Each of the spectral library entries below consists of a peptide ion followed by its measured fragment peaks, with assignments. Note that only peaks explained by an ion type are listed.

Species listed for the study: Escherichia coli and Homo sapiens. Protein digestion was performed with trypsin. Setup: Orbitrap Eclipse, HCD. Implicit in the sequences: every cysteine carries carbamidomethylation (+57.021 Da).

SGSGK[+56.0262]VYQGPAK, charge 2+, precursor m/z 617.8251
117.066	4	a2
129.102	75	y1-H2O
130.086	9	y1-NH3
145.061	17	b2
147.113	24	y1
200.139	23	y2-H2O
201.123	12	y2-NH3
214.082	5	b3-H2O
218.149	6	y2
226.118	5	int. GPA
232.092	6	b3
271.103	7	b4-H2O
311.171	11	int. SGK[+56.0262]-H2O
315.203	19	y3
329.182	29	int. SGK[+56.0262]
341.219	7	int. GK[+56.0262]V
372.224	66	y4
386.204	5	int. GSGK[+56.0262]
455.224	20	b5-H2O
473.235	18	b5
473.770	8	y8++
483.256	15	y5-NH3
500.282	21	y5
536.791	9	y10-H2O++
545.796	4	y10++
554.293	7	b6-H2O
572.303	9	b6
608.821	12	precursor-H2O++
609.305	6	precursor-NH3++
663.344	100	y6
762.412	95	y7
946.531	17	y8
1003.553	26	y9
Confidence in the match: fairly high

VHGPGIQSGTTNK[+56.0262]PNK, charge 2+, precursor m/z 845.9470
110.071	11	imm. H
129.102	16	y1-H2O
147.113	10	y1
195.087	5	int. HG
209.139	23	a2
212.102	17	int. PN
237.134	100	b2
242.149	5	int. IQ
261.156	9	y2
294.155	58	b3
299.171	11	int. NK[+56.0262]
340.197	10	y3-H2O
341.181	17	y3-NH3
358.208	89	y3
533.317	8	a6
542.328	14	y4
561.314	21	b6
656.372	9	y5
689.369	6	b7
690.861	6	y13-NH3++
719.369	9	y14-NH3++
727.883	38	y14++
796.412	43	y15++
836.941	11	precursor-H2O++
837.437	16	precursor-NH3++
915.490	14	y8
1002.521	30	y9
1113.553	18	y10-NH3
1130.579	38	y10
1149.557	9	b12
1243.665	8	y11
1300.678	6	y12
1305.686	8	a13
1315.682	7	b13-H2O
1333.683	44	b13
1397.735	42	y13
1437.731	10	y14-NH3
1454.758	77	y14
Confidence in the match: fairly high